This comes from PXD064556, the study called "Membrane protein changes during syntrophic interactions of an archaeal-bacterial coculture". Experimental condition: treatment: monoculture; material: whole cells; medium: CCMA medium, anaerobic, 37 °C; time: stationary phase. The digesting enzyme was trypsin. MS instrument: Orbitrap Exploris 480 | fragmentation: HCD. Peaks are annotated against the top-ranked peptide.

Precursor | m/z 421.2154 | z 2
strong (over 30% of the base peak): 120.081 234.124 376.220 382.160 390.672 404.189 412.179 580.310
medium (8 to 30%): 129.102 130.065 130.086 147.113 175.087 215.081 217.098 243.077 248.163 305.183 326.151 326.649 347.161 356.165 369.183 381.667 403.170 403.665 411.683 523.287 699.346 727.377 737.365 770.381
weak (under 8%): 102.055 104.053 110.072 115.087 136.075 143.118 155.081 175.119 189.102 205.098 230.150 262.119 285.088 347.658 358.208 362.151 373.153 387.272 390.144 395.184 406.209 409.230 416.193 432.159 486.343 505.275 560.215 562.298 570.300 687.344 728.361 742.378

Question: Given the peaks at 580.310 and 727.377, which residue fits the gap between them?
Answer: gap=147.067; residue=phenylalanine (F); residue mass=147.068

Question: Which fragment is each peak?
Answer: 580.310 y6, 234.124 a2, 120.081 imm F, 376.220 y4, 523.287 y5, 305.183 y3, 129.102 y1-H2O, 147.113 y1, 727.377 y7, 130.086 y1-NH3, 248.163 y2, 262.119 b2, 562.298 y6-H2O, 205.098 internal FG, 505.275 y5-H2O, 358.208 y4-H2O, 230.150 y2-H2O

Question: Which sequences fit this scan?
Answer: NFGFAGTK (confidence 0.99)

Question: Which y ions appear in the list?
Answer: y1, y2, y3, y4, y5, y6 and y7.

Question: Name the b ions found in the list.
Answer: b2.

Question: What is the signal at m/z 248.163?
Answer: The ion observed at m/z 248.163 is y2. It represents the last 2 residues (TK), charge 1+.

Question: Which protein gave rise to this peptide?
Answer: Probable tRNA pseudouridine synthase D 2 (truD2, Q6LZL0, Methanococcus maripaludis), residues 85 to 92.